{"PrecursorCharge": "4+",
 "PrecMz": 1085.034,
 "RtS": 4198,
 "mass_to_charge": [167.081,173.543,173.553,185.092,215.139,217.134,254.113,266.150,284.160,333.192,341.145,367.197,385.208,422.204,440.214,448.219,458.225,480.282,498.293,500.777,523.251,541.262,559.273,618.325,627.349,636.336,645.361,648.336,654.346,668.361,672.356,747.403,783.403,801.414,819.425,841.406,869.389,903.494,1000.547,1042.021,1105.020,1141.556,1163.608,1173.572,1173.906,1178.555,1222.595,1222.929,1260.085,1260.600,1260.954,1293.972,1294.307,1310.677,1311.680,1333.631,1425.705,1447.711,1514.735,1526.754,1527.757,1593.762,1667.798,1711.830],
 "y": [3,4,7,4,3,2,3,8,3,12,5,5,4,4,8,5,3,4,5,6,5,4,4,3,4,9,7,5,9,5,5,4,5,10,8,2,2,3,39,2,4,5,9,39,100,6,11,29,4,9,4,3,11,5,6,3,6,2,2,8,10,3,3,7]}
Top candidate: unknown
Observed mass: 4336.107 Da

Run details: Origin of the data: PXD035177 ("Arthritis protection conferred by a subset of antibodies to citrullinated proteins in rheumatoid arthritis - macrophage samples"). Sample origin: Mus musculus. Sample conditions: material: macrophage protein extract; treatment: LPS stimulation overnight; dose: 500 ng/ml LPS; extract: immunoprecipitation with biotinylated monoclonal antibody. Enzyme used for proteolysis: trypsin. Instrument used: Orbitrap Fusion Lumos. Fragmentation used: HCD.